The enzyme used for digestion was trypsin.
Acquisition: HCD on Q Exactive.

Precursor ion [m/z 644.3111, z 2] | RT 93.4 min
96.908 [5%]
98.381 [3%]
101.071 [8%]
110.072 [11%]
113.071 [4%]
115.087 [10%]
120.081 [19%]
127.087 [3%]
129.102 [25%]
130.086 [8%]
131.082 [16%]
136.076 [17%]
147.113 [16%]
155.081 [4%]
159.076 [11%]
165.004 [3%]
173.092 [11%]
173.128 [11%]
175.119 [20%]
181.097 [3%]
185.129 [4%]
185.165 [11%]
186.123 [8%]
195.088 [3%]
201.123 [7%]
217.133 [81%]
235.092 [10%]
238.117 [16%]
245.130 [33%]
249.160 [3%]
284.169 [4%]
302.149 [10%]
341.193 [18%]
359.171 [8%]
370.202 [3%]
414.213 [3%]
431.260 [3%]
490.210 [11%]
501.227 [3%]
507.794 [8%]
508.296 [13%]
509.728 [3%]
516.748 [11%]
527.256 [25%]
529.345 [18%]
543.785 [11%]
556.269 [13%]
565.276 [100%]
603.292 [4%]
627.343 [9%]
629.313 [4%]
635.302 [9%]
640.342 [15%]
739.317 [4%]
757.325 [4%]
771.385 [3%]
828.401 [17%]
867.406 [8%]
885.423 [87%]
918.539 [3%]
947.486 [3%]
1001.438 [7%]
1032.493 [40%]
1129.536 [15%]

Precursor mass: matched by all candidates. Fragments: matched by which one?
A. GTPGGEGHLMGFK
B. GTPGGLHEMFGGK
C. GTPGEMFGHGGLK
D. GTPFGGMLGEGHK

D, GTPFGGMLGEGHK.

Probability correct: 99%
Peak labels:
H immonium 110.07
F immonium 120.08
y1-H2O 129.10
y1-NH3 130.09
a2 131.08
y1 147.11
b2 159.08
int GH 195.09
int PF-CO 217.13
b3-H2O 238.12
int PF 245.13
y2 284.17
int PFG 302.15
y3 341.19
int PFGG 359.17
int PFGGM 490.21
y10++ 516.75
y5 527.26
y11-H2O++ 556.27
y11++ 565.28
int PFGGML 603.29
prec-H2O++ 635.30
y6 640.34
y7 771.39
y8 828.40
y9-H2O 867.41
y9 885.42
y10 1032.49
y11 1129.54